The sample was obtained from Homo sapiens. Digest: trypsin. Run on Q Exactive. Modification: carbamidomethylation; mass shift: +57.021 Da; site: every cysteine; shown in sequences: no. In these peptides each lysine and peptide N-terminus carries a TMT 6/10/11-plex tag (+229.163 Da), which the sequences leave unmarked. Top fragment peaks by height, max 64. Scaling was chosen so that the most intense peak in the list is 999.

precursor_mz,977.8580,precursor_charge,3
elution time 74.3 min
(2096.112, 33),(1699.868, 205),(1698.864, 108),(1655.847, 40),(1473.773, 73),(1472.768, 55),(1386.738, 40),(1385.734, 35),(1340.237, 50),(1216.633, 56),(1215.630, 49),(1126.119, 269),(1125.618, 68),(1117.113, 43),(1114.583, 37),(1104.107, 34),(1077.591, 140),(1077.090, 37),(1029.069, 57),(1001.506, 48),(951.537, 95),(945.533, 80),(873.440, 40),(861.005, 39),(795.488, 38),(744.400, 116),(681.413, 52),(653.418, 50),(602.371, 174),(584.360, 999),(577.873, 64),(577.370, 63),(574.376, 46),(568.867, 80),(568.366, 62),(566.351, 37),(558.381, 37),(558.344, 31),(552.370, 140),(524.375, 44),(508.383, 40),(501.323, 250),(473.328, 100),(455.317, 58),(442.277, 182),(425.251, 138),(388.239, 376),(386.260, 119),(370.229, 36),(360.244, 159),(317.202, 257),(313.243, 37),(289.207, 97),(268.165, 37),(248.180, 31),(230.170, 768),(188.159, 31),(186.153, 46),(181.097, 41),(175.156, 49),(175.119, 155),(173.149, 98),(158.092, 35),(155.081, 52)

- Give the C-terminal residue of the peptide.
  Arginine, R.

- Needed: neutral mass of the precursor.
  Using (m/z − 1.00728) × 3, the mass is 2930.552 Da.

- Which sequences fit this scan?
  SALT[Phospho]PPKPESGLTLQESNTPGLR (confidence 0.99)

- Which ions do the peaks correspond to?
  y1 at 175.119; y4 at 442.277; y7 at 744.400; y8 at 873.440; y9 at 1001.506; y10 at 1114.583; y11 at 1215.630; y13 at 1385.734; y14 at 1472.768; y16 at 1698.864; y18²⁺ at 1077.090; y19²⁺ at 1125.618; b1 at 317.202; b2 at 388.239; b3 at 501.323; y1-NH3 at 158.092; y4-NH3 at 425.251; y19-NH3²⁺ at 1117.113; b2-H2O at 370.229; b4-H3PO4 at 584.360; b5-H3PO4 at 681.413; b7-H3PO4²⁺ at 568.366; a1 at 289.207; a2 at 360.244; a3 at 473.328; internal PG at 155.081; internal PGL at 268.165; internal PK at 455.317; internal PPK at 552.370; tag ion at 230.170; b7-H3PO4²⁺ isotope at 568.867; y11 isotope at 1216.633; y13 isotope at 1386.738; y14 isotope at 1473.773; y16 isotope at 1699.868

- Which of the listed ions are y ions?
  y1, y4, y7, y8, y9, y10, y11, y13, y14, y16, y18 and y19.

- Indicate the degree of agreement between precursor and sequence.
  The calculated m/z is 977.8579, so the error is +0.1 ppm.

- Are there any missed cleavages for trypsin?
  There are none.

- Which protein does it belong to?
  Specifically androgen-regulated gene protein (SARG, Q9BW04), residues 453 to 475.